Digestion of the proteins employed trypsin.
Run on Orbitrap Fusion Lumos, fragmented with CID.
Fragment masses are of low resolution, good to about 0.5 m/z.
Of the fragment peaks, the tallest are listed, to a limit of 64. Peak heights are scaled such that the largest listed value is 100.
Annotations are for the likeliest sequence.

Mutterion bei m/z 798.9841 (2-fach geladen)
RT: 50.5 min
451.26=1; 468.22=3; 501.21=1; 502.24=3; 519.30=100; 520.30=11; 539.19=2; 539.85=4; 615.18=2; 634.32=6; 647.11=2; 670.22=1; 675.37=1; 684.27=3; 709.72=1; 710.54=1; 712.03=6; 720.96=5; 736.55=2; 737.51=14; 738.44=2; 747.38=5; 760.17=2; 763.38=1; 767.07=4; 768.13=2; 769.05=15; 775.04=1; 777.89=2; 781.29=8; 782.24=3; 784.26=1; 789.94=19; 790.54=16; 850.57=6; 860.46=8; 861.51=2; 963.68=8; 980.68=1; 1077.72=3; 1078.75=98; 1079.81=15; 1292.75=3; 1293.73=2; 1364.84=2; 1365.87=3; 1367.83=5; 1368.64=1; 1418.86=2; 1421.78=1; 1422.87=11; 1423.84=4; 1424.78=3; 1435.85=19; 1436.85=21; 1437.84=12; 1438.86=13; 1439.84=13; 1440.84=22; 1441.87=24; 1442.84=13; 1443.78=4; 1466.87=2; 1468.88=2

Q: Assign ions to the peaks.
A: y4-NH3 at 502.24; y4 at 519.30; y4 isotope at 520.30; b4 2+ at 539.85; y5 at 634.32; b7 2+ at 712.03; b1 at 737.51; b1 isotope at 738.44; y6 at 747.38; parent-H2O 2+ at 789.94; b2 at 850.57; y7 at 860.46; y7 isotope at 861.51; b3 at 963.68; b4 at 1078.75; b4 isotope at 1079.81; b7 at 1422.87; b7 isotope at 1423.84

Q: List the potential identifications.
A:
#1 (tmtpro)-K(tmtpro)ILDSQER | 99%

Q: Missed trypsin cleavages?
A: Count: 1. Location: after K1.

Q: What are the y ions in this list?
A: y4, y5, y6 and y7.

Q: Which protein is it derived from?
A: Regulator of G-protein signaling 7 (Rgs7, P49803), residues 187 to 194; the same sequence is also encoded elsewhere (other genes: 2).

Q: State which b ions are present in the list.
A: b1, b2, b3, b4 and b7.